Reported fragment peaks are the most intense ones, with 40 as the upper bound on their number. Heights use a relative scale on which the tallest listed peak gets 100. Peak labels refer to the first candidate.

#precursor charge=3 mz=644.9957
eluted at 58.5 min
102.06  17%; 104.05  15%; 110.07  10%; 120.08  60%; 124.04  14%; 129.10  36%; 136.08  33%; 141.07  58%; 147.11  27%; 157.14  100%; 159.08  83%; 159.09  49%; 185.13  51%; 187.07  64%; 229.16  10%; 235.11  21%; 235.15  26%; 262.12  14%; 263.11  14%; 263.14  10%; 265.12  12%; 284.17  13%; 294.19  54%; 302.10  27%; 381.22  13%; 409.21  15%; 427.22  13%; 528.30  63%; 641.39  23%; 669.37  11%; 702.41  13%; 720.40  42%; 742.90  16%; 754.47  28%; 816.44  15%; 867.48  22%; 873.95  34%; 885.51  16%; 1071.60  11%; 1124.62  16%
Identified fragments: 159.08 [a2]; 187.07 [b2]; 120.08 [imm. F]; 294.19 [y2]; 720.40 [y6]; 129.10 [y1-H2O]; 873.95 [y14++]; 147.11 [y1]; 302.10 [b3]; 867.48 [y7]; 235.11 [int. DF-CO]; 102.06 [imm. E]; 742.90 [y12++]; 1124.62 [y9]; 409.21 [y3]; 816.44 [y13++]; 262.12 [int. FN]; 263.11 [int. DF]; 427.22 [int. PTID]; 669.37 [y11++]
Possible peptides:
1. GEDFFNVEKFPTIDFK, 0.99
Chemical formula: C92H129N19O27 | Theoretical neutral mass: 1931.9305 Da | Mass error: +18.0 ppm | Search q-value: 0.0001 | Protein: Polyisoprenoid-binding protein (BTBSAS_160019, A0A1D2LJM3) | Protein positions: 72-87

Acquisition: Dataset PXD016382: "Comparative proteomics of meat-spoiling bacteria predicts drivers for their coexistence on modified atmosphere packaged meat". Experimental condition: material: bacterial cells; medium: meat simulation medium; time: exponential growth phase. The protease here was trypsin. Acquisition details: instrument Q Exactive HF-X, fragmentation HCD.